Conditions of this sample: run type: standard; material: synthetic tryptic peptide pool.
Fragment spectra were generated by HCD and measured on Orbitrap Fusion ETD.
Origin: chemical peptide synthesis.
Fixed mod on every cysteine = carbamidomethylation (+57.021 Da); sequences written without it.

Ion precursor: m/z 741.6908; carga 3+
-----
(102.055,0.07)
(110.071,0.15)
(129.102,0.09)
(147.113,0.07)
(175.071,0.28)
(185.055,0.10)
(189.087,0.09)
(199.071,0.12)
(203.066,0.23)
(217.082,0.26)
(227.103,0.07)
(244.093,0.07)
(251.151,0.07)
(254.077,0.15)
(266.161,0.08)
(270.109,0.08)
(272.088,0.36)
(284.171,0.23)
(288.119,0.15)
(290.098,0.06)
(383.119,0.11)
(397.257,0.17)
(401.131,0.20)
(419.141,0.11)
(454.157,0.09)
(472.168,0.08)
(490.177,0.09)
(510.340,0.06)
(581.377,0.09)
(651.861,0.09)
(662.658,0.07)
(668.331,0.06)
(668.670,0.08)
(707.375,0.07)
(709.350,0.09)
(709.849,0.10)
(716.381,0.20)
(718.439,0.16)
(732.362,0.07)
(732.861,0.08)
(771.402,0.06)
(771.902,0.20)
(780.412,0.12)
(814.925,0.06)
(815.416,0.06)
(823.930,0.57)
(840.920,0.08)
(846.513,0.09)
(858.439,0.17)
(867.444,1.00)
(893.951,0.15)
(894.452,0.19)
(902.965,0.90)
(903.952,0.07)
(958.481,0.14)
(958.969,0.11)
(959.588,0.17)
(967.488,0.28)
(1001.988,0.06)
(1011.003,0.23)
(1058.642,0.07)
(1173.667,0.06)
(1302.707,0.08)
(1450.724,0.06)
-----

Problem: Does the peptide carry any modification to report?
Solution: No.

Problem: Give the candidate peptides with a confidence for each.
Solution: DSSEASSQEEDVLQHAIIHK
Conf.: confident
Not ruled out: nothing close

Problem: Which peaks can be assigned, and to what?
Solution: 147.113 y1, 284.171 y2, 397.257 y3, 510.340 y4, 581.377 y5, 718.439 y6, 959.588 y8, 1058.642 y9, 1173.667 y10, 1302.707 y11, 651.861 y11^2, 716.381 y12^2, 780.412 y13^2, 823.930 y14^2, 867.444 y15^2, 902.965 y16^2, 967.488 y17^2, 1011.003 y18^2, 203.066 b2, 290.098 b3, 419.141 b4, 490.177 b5, 129.102 y1-18, 266.161 y2-18, 707.375 y12-18^2, 771.402 y13-18^2, 771.902 y13-17^2, 814.925 y14-18^2, 815.416 y14-17^2, 858.439 y15-18^2, 893.951 y16-18^2, 894.452 y16-17^2, 958.481 y17-18^2, 958.969 y17-17^2, 1001.988 y18-18^2, 185.055 b2-18, 272.088 b3-18, 401.131 b4-18, 472.168 b5-18, 175.071 a2, 189.087 int(SE-28), 199.071 int(SE-18), 217.082 int(SE), 251.151 int(IH), 270.109 int(SEA-18), 288.119 int(SEA), 102.055 E immonium, 110.071 H immonium

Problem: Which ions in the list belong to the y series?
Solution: y1, y2, y3, y4, y5, y6, y8, y9, y10, y11, y12, y13, y14, y15, y16, y17 and y18.

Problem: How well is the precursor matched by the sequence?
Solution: The m/z should be 741.6890 in theory, so the error is +2.5 ppm.